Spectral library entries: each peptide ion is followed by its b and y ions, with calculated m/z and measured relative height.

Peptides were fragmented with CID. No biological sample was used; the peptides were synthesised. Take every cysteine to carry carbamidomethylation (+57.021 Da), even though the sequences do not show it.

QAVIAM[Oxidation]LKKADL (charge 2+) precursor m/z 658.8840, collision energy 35
200.1030,0.024 (b(2)+)|247.1288,0.018 (y(2)+)|299.1714,0.120 (b(3)+)|318.1660,0.015 (y(3)+)|344.2236,0.017 (y(6)++)|
412.2554,0.055 (b(4)+)|417.7413,0.008 (y(7)++)|436.2571,0.012 (b(8)++)|446.2609,0.180 (y(4)+)|453.2599,0.051 (y(8)++)|
483.2926,0.025 (b(5)+)|500.3046,0.034 (b(9)++)|509.8019,0.094 (y(9)++)|535.8232,0.183 (b(10)++)|559.3361,0.245 (y(10)++)|
574.3559,0.095 (y(5)+)|593.3367,1.000 (b(11)++)|594.8547,0.101 (y(11)++)|630.3279,0.124 (b(6)+)|687.4399,0.071 (y(6)+)|
743.4120,0.049 (b(7)+)|834.4753,0.096 (y(7)+)|871.5070,0.065 (b(8)+)|905.5125,0.247 (y(8)+)|999.6019,0.035 (b(9)+)|
1018.5966,0.225 (y(9)+)|1070.6390,0.043 (b(10)+)|1117.6649,0.081 (y(10)+)|1185.6660,0.014 (b(11)+)|1188.7020,0.009 (y(11)+)

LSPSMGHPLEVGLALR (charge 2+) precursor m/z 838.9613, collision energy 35
288.2030,0.013 (y(2)+)|298.1761,0.015 (b(3)+)|359.2401,0.039 (y(3)+)|385.2082,0.017 (b(4)+)|472.3242,0.016 (y(4)+)|
484.3004,0.010 (y(9)++)|516.2487,0.023 (b(5)+)|525.2579,0.004 (b(10)++)|529.3456,0.165 (y(5)+)|552.8298,0.029 (y(10)++)|
573.2701,0.028 (b(6)+)|581.3406,0.022 (y(11)++)|603.3028,0.016 (b(12)++)|628.4141,0.182 (y(6)+)|695.3634,0.048 (b(14)++)|
710.3290,0.499 (b(7)+)|757.4567,0.083 (y(7)+)|807.3818,0.072 (b(8)+)|870.5407,0.038 (y(8)+)|920.4658,0.029 (b(9)+)|
967.5935,1.000 (y(9)+)|1049.5084,0.089 (b(10)+)|1104.6523,0.119 (y(10)+)|1148.5769,0.049 (b(11)+)|1161.6738,0.201 (y(11)+)|
1205.5983,0.007 (b(12)+)|1292.7144,0.022 (y(12)+)|1318.6824,0.024 (b(13)+)|1379.7463,0.013 (y(13)+)|1389.7195,0.011 (b(14)+)|
1476.7992,0.005 (y(14)+)

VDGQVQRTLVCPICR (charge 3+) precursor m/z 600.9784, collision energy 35
175.1190,0.012 (y(1)+)|215.1026,0.059 (b(2)+)|272.1241,0.010 (b(3)+)|273.1469,0.057 (y(4)++)|335.1496,0.035 (y(2)+)|
353.1622,0.253 (y(5)++)|392.2090,0.036 (b(7)++)|400.1827,0.073 (b(4)+)|402.6964,0.171 (y(6)++)|442.7329,0.074 (b(8)++)|
448.2337,0.046 (y(3)+)|459.2384,0.030 (y(7)++)|499.2511,0.792 (b(5)+)|499.2749,0.792 (b(9)++)|509.7623,0.024 (y(8)++)|
545.2864,0.865 (y(4)+)|548.8091,0.531 (b(10)++)|587.8128,0.162 (y(9)++)|627.3097,0.032 (b(6)+)|628.8244,0.345 (b(11)++)|
651.8421,0.470 (y(10)++)|677.3508,0.017 (b(12)++)|701.3763,0.421 (y(11)++)|705.3171,1.000 (y(5)+)|733.8928,0.021 (b(13)++)|
765.4056,0.035 (y(12)++)|783.4108,0.066 (b(7)+)|793.9163,0.564 (y(13)++)|804.3855,0.733 (y(6)+)|813.9081,0.030 (b(14)++)|
851.4298,0.194 (y(14)++)|884.4584,0.035 (b(8)+)|917.4695,0.038 (y(7)+)|997.5425,0.172 (b(9)+)|1018.5172,0.012 (y(8)+)|
1096.6110,0.111 (b(10)+)|1256.6416,0.015 (b(11)+)|1401.7454,0.001 (y(11)+)

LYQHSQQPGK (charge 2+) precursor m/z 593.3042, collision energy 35
204.1343,0.048 (y(2)+)|277.1547,0.090 (b(2)+)|301.1870,0.574 (y(3)+)|315.1557,0.009 (b(5)++)|379.1850,0.006 (b(6)++)|
391.2012,0.065 (y(7)++)|405.2133,0.115 (b(3)+)|429.2456,0.089 (y(4)+)|443.2143,0.053 (b(7)++)|455.2305,0.149 (y(8)++)|
491.7407,0.017 (b(8)++)|520.2514,0.053 (b(9)++)|536.7621,0.225 (y(9)++)|542.2722,0.201 (b(4)+)|557.3042,0.108 (y(5)+)|
629.3042,0.100 (b(5)+)|644.3362,0.435 (y(6)+)|757.3628,0.168 (b(6)+)|781.3951,0.687 (y(7)+)|885.4213,1.000 (b(7)+)|
909.4537,0.233 (y(8)+)|982.4741,0.020 (b(8)+)|1039.4956,0.127 (b(9)+)|1072.5171,0.006 (y(9)+)

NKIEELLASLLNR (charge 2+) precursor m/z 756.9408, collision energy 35
243.1452,0.119 (b(2)+)|289.1619,0.097 (y(2)+)|337.2032,0.013 (y(6)++)|356.2292,0.234 (b(3)+)|402.2459,0.191 (y(3)+)|
450.2873,0.016 (y(8)++)|456.2635,0.009 (b(8)++)|485.2718,0.149 (b(4)+)|515.3300,0.255 (y(4)+)|556.3215,0.015 (b(10)++)|
579.3299,0.025 (y(10)++)|602.3621,0.813 (y(5)+)|614.3144,0.182 (b(5)+)|635.8719,0.037 (y(11)++)|673.3992,1.000 (y(6)+)|
699.9194,0.103 (y(12)++)|727.3985,0.412 (b(6)+)|786.4832,0.659 (y(7)+)|840.4825,0.571 (b(7)+)|899.5673,0.371 (y(8)+)|
911.5197,0.515 (b(8)+)|998.5517,0.185 (b(9)+)|1028.6099,0.368 (y(9)+)|1111.6357,0.122 (b(10)+)|1157.6525,0.702 (y(10)+)|
1224.7198,0.161 (b(11)+)|1270.7366,0.371 (y(11)+)|1338.7627,0.047 (b(12)+)

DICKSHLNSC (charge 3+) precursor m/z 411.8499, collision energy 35
179.0485,0.319 (y(1)+)|229.1183,0.125 (b(2)+)|259.1256,0.010 (b(4)++)|266.0805,0.072 (y(2)+)|302.6416,0.014 (b(5)++)|
315.6368,0.008 (y(5)++)|359.1529,0.066 (y(6)++)|371.1711,0.128 (b(6)++)|380.1234,0.181 (y(3)+)|389.1489,0.190 (b(3)+)|
423.2003,0.030 (y(7)++)|484.7346,0.261 (b(8)++)|493.2075,0.043 (y(4)+)|503.2157,0.372 (y(8)++)|517.2439,0.055 (b(4)+)|
528.2505,1.000 (b(9)++)|559.7577,0.045 (y(9)++)|604.2759,0.008 (b(5)+)|741.3348,0.007 (b(6)+)|845.3934,0.003 (y(7)+)|
854.4189,0.002 (b(7)+)

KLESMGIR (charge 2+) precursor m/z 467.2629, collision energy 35
175.1190,0.052 (y(1)+)|238.6361,0.003 (y(4)++)|242.1863,0.062 (b(2)+)|282.1521,0.001 (y(5)++)|288.2030,0.014 (y(2)+)|
295.1544,0.001 (b(5)++)|323.6651,0.004 (b(6)++)|345.2245,0.084 (y(3)+)|346.6734,0.013 (y(6)++)|371.2289,0.055 (b(3)+)|
403.2155,0.009 (y(7)++)|458.2609,0.175 (b(4)+)|476.2650,0.065 (y(4)+)|563.2970,0.368 (y(5)+)|589.3014,0.027 (b(5)+)|
646.3229,0.009 (b(6)+)|692.3396,1.000 (y(6)+)|759.4069,0.060 (b(7)+)|805.4236,0.938 (y(7)+)

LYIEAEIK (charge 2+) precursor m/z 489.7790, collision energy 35
147.1128,0.006 (y(1)+)|260.1969,0.032 (y(2)+)|277.1547,0.344 (b(2)+)|295.1632,0.001 (y(5)++)|351.7053,0.020 (y(6)++)|
389.2395,0.012 (y(3)+)|390.2387,0.054 (b(3)+)|433.2369,0.007 (y(7)++)|460.2766,0.056 (y(4)+)|519.2813,0.021 (b(4)+)|
589.3192,0.169 (y(5)+)|590.3184,0.050 (b(5)+)|702.4033,1.000 (y(6)+)|719.3610,0.036 (b(6)+)|832.4451,0.021 (b(7)+)|
865.4666,0.051 (y(7)+)